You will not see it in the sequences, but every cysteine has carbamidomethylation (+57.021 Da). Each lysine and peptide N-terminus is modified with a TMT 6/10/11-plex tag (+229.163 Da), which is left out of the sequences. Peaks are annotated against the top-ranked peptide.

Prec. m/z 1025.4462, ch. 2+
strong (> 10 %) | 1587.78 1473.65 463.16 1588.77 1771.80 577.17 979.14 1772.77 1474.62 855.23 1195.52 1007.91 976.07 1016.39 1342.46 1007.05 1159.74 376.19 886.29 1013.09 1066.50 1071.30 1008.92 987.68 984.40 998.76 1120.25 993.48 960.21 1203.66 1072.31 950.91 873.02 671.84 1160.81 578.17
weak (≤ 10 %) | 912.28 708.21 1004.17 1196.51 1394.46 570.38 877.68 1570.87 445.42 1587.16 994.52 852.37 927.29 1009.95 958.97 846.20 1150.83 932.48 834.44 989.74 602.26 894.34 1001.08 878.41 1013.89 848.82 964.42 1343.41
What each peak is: 1587.78: b(11), 1473.65: b(10), 463.16: y(4), 1588.77: b(11) isotope, 1771.80: b(13), 577.17: y(5), 979.14: b(6), 1772.77: b(13) isotope, 1474.62: b(10) isotope, 855.23: y(7), 1195.52: b(8), 1016.39: p-18^2, 1342.46: b(9), 1066.50: b(7), 1071.30: y(9), 984.40: y(8), 1072.31: y(9) isotope, 578.17: y(5) isotope, 708.21: y(6), 1196.51: b(8) isotope, 602.26: b(3)-18, 1343.41: b(9) isotope
Putative IDs:
1. ECTMDLSEFMNPSPY | confident
Elemental formula: C85[13C]4H133N18[15N]O30S3
Monoisotopic mass: 2048.8732 Da
Precursor mass error: +2.2 ppm
Explained intensity: 60%
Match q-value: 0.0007
Protein's organism: Homo sapiens
Termini: one end was not made by the enzyme
Residues whose order the peaks leave open: E1-L6, P12-S13, P14-Y15

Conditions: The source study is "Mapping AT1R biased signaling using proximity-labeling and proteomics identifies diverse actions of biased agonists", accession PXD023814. Sample organism: Homo sapiens. Sample details: material: cells (streptavidin-enriched proximity-labeled proteins); genotype: doxycycline-inducible AT1R-APEX overexpression; extract: biotin-streptavidin enrichment; method: TMT multiplexed labeling, Orbitrap. The peptides result from digestion with trypsin. The method of fragmentation was CID. Fragment m/z values are accurate only to about 0.5.